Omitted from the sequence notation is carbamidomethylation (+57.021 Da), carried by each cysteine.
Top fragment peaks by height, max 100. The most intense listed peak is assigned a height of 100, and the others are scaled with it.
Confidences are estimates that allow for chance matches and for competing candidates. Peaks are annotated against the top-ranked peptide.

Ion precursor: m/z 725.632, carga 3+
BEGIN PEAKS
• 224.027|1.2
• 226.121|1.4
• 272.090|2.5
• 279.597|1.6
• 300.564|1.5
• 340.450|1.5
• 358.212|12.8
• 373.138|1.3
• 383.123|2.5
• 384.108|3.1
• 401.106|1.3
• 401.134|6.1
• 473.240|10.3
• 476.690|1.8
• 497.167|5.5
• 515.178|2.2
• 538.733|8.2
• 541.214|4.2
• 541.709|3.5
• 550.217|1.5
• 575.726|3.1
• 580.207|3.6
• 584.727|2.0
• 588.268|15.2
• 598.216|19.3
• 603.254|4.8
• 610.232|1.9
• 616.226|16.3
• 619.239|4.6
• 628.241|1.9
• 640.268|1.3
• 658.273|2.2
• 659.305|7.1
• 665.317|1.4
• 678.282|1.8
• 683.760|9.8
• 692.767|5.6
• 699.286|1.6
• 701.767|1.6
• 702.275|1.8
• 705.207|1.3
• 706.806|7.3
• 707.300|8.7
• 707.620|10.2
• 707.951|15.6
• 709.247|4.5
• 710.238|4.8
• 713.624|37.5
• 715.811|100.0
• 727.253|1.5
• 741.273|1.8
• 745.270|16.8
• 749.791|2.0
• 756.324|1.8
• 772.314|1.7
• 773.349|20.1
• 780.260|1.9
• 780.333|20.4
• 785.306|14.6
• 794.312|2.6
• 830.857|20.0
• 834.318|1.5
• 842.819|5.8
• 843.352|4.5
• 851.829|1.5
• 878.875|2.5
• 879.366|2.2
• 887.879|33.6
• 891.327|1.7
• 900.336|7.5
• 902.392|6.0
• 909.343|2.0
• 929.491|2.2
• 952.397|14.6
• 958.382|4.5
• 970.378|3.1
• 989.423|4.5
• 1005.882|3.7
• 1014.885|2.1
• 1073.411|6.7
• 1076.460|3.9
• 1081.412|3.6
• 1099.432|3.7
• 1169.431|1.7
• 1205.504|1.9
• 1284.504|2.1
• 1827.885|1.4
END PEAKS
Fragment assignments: 358.212 is y3 | 473.240 is y4 | 588.268 is y5 | 659.305 is y6 | 773.349 is y7 | 902.392 is y8 | 989.423 is y9 | 1076.460 is y10 | 538.733 is y10++ | 1205.504 is y11 | 603.254 is y11++ | 715.811 is y14++ | 780.333 is y15++ | 830.857 is y16++ | 887.879 is y17++ | 952.397 is y18++ | 678.282 is y19+++ | 272.090 is b2 | 401.134 is b3 | 515.178 is b4 | 616.226 is b5 | 745.270 is b6 | 970.378 is b9 | 1099.432 is b10 | 756.324 is y7-NH3 | 658.273 is y13-H2O++ | 706.806 is y14-H2O++ | 707.300 is y14-NH3++ | 878.875 is y17-H2O++ | 879.366 is y17-NH3++ | 383.123 is b3-H2O | 384.108 is b3-NH3 | 497.167 is b4-H2O | 598.216 is b5-H2O | 727.253 is b6-H2O | 1081.412 is b10-H2O | 1169.431 is b11-NH3 | 373.138 is a3 | 226.121 is internal-PGA
Peptide candidates:
#1 [Formyl]-NEENTEPGAESSENADDPNK (toss-up)
Precursor neutral mass: 2173.874 Da

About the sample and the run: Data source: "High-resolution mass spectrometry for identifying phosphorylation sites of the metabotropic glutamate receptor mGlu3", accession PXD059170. The material is from Homo sapiens. Sample details: strain: HEK293F; material: purified mGlu3-beta-arrestin1-scFv30 protein complex; genotype: co-expression of FLAG-mGlu3, beta-arrestin1-scFv30 and GRK2; medium: SMM293-TII expression medium; time: 48 h post-transfection; extract: Fe-NTA phosphopeptide enrichment of tryptic digest. The proteins had been digested by trypsin. Which instrument and fragmentation? Orbitrap Fusion and CID.